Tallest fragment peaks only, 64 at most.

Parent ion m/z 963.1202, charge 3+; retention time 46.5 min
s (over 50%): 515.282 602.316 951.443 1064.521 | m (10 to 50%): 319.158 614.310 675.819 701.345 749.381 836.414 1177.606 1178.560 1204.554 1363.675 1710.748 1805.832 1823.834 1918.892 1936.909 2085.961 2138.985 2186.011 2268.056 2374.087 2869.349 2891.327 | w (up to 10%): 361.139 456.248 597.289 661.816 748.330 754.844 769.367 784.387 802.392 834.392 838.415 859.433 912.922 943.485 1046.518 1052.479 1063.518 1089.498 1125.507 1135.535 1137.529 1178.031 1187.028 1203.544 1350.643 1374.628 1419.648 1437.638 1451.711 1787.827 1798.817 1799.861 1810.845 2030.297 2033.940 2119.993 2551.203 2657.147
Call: LVNEGTSTGTENFSSGEILDSFSPVDGK - 99%
PTMs: none; Calculated mass: 2886.3407 Da; Error: -0.7 ppm; Backbone bonds with an ion: 17 of 27; Source protein: aldehyde dehydrogenase (NAD(+)) (SAMN05444388_101725, A0A1M6QA88); Protein's organism: Flavobacterium johnsoniae; Neutral mass: 2886.339 Da
Fragment annotation: 602.32 = y6+, 515.28 = y5+, 951.44 = y9+, 1064.52 = y10+, 836.41 = y8+, 1936.91 = b19+, 1710.75 = b17+, 2268.06 = b22-H2O+, 749.38 = y7+, 2138.99 = b21+, 1823.83 = b18+, 701.35 = b7+, 1363.68 = y13+, 1805.83 = b18-H2O+, 2085.96 = y20+, 614.31 = b6+, 1177.61 = y11+, 1918.89 = b19-H2O+, 1204.55 = b12+ iso1, 319.16 = y3+, 1437.64 = b14+, 2657.15 = y26-H2O+, 597.29 = b6-NH3+, 1203.54 = b12+, 802.39 = b8+, 1350.64 = b13+, 1798.82 = y17+, 2551.20 = b25-H2O+, 456.25 = b4+, 2033.94 = b20-H2O+, 769.37 = y15++, 1419.65 = b14-H2O+, 834.39 = y16-NH3++, 1046.52 = y10-H2O+, 784.39 = b8-H2O+, 1137.53 = y22++, 1089.50 = b11+

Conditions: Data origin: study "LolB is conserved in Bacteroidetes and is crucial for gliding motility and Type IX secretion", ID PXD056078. Sample source (organism): Flavobacterium johnsoniae. The peptides come from proteins digested with trypsin. The instrument was timsTOF Pro.